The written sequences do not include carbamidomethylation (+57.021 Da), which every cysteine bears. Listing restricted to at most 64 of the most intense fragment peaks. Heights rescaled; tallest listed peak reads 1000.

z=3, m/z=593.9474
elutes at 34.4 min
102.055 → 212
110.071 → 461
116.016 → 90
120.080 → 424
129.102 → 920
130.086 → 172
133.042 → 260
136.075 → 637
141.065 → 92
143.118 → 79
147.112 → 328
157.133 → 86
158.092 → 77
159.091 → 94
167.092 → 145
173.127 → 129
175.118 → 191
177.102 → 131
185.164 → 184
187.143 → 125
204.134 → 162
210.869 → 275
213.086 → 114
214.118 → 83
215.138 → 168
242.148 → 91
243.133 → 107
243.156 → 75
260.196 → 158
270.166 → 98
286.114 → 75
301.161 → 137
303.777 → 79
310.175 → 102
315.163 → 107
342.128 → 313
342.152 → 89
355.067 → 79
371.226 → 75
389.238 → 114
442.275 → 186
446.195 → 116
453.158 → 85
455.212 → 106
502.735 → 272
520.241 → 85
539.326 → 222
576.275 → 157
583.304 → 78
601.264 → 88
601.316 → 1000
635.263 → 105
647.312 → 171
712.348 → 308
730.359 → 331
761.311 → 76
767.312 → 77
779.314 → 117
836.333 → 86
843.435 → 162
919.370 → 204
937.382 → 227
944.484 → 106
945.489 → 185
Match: KFDEDGSGTIEPDELK, 99%
Modified residues: none; Theoretical neutral mass: 1778.8210 Da; Precursor mass error: -0.4 ppm; Backbone bonds with an ion: 10 of 15; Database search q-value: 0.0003; Order taken from the database: K1-E4, G6-S7, P12-D13
Marked peaks:
ion	m/z
immonium E	102.06
immonium F	120.08
y1-H2O+	129.10
y1-NH3+	130.09
y1+	147.11
y2+	260.20
y5++	301.16
int. EPD	342.13
y3-H2O+	371.23
y3+	389.24
int. IEPD	455.21
b4+	520.24
y5-H2O+	583.30
y5+	601.32
b5+	635.26
y6-H2O+	712.35
y6+	730.36
b7-H2O+	761.31
b7+	779.31
b8+	836.33
y7+	843.44
b9-H2O+	919.37
b9+	937.38
y8+	944.48

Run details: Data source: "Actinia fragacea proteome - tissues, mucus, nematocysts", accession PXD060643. The sample material stems from Actinia fragacea. The digest was prepared with trypsin. MS/MS acquired on Q Exactive HF.